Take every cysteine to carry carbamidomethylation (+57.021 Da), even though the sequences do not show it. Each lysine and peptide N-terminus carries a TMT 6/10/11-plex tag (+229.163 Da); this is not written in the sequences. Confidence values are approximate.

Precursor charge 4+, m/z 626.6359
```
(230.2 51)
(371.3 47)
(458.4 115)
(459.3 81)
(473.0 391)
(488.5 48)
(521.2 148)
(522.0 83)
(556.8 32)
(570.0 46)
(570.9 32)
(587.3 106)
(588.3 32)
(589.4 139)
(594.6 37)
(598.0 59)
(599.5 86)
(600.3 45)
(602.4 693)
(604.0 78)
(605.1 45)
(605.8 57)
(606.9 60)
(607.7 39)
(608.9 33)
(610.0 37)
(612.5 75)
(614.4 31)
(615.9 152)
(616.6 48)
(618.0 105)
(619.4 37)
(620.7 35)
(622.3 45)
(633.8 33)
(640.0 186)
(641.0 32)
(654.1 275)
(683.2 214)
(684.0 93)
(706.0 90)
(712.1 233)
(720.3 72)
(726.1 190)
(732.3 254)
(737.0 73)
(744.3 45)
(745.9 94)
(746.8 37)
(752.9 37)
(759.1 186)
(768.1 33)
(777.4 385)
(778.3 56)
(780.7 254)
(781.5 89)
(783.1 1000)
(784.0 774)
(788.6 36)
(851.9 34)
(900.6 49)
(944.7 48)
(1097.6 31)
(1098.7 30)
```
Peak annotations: 371.3 = y3 | 900.6 = y6 | 599.5 = y9^2 | 732.3 = y12^2 | 780.7 = y13^2 | 640.0 = y14^3 | 726.1 = y16^3 | 458.4 = b2 | 587.3 = b3 | 944.7 = b4 | 473.0 = b4^2 | 654.1 = b8^2 | 745.9 = b10^2 | 712.1 = b14^3 | 777.4 = b16^3 | 683.2 = y15^3 or y11^2 | 588.3 = b3 iso1
Sequence: VEEKPPPAPSIATKPVR [99%]
PTMs: only the fixed ones; Elemental formula: C106[13C]12H198N25[15N]3O30; Calculated monoisotopic mass: 2502.5142 Da; Precursor error: +0.1 ppm; Intensity explained: 36%; Backbone bonds with an ion: 10 of 16; From protein: Protein PRRC2C (PRRC2C, Q9Y520); Species: Homo sapiens; Observed mass: 2502.514 Da; Residues whose order the peaks leave open: P6-A8, P9-S10, A12-K14, P15-V16

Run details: Sample source (organism): Homo sapiens. Digestion was done with trypsin. Fragmentation was carried out by CID, with Orbitrap Fusion Lumos as the instrument. Fragment tolerance: 0.5 m/z.